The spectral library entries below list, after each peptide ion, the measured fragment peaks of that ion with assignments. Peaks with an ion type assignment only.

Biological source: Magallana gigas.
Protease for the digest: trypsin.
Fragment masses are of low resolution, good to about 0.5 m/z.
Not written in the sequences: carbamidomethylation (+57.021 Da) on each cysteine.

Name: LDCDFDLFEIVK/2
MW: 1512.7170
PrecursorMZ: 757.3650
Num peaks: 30
359.3 8 y3
389.2 7 b3
488.3 24 y4
489.3 7 y4 iso1
504.2 10 b4
634.5 13 y10-H2O 2+
635.4 29 y5
636.4 9 y5 iso1
643.5 100 y10 2+
651.2 17 b5
652.2 7 b5 iso1
701.0 14 y11 2+
861.3 5 b7-H2O
863.5 41 y7
864.5 17 y7 iso1
879.4 10 b7
880.4 5 b7 iso1
1008.5 5 b8-H2O
1010.5 23 y8
1011.5 13 y8 iso1
1026.3 10 b8
1027.4 5 b8 iso1
1125.5 25 y9
1126.6 16 y9 iso1
1155.4 8 b9
1156.4 4 b9 iso1
1285.5 15 y10
1286.6 9 y10 iso1
1367.6 12 b11
1368.6 6 b11 iso1
Estimated probability: 99%

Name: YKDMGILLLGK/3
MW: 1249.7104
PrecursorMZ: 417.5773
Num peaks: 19
204.1 12 y2
215.6 13 y4 2+
272.3 67 y5 2+
317.2 72 y3
328.9 9 y6 2+
354.8 56 b6 2+
389.3 8 b3-H2O
411.1 16 b7 2+
430.3 90 y4
431.3 17 y4 iso1
467.9 36 b8 2+
524.4 21 b9 2+
543.3 100 y5
595.2 21 b5
596.3 6 b5 iso1
708.3 59 b6
709.3 19 b6 iso1
821.4 17 b7
822.3 6 b7 iso1
Estimated probability: 99%

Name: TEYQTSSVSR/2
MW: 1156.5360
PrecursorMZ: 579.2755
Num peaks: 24
203.1 6 a2
231.1 21 b2
262.2 7 y2
361.3 4 y3
394.2 10 b3
448.3 8 y4
455.4 16 y8-H2O 2+
464.3 35 y8 2+
522.3 13 b4
523.3 4 b4 iso1
535.3 23 y5
536.3 3 y5 iso1
570.4 100 precursor-H2O 2+
605.2 4 b5-H2O
623.2 8 b5
624.3 4 b5 iso1
636.3 33 y6
637.4 7 y6 iso1
710.3 4 b6
764.4 23 y7
765.3 5 y7 iso1
909.4 3 y8-H2O
927.4 59 y8
928.4 18 y8 iso1
Estimated probability: 99%